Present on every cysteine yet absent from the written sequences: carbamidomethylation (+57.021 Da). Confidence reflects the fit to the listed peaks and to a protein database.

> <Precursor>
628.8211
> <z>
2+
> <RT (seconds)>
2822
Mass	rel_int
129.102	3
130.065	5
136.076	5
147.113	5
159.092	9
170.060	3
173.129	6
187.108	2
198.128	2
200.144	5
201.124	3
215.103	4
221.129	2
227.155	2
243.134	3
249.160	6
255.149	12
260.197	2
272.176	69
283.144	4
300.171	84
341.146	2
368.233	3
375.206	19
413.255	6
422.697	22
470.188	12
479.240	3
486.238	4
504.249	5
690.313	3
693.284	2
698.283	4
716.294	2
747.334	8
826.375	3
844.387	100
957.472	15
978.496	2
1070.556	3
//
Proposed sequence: WLIPGGEEPMK (0.99)
Backbone bonds with an ion: 8 of 10
From protein: Slr1616 protein (slr1616, P72894)
Residues: 76-86
Protein's organism: Synechocystis sp.
Neutral mass: 1255.628 Da
Residues whose order the peaks leave open: G6-E7, P9-M10
Annotated peaks: 129.102 (y1-18) | 147.113 (y1) | 159.092 (immonium W) | 272.176 (a2) | 300.171 (b2) | 341.146 (internal PGGE) | 375.206 (y3) | 413.255 (b3) | 422.697 (y8^2) | 470.188 (internal PGGEE) | 479.240 (y9^2) | 486.238 (y4-18) | 504.249 (y4) | 690.313 (y6) | 747.334 (y7) | 826.375 (y8-18) | 844.387 (y8) | 957.472 (y9) | 1070.556 (y10)

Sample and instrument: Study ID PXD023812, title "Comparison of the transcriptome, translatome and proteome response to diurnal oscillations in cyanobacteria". The biological material was derived from Synechocystis sp. PCC 6803 substr. GT-I. Conditions of this sample: strain: PCC 6803 substrain GT-I; material: cells; medium: BG-11; setting: turbidostat photobioreactor, artificial day-night light regime, 7% CO2. Digestion was done with trypsin. Run on Q Exactive HF, fragmented with HCD.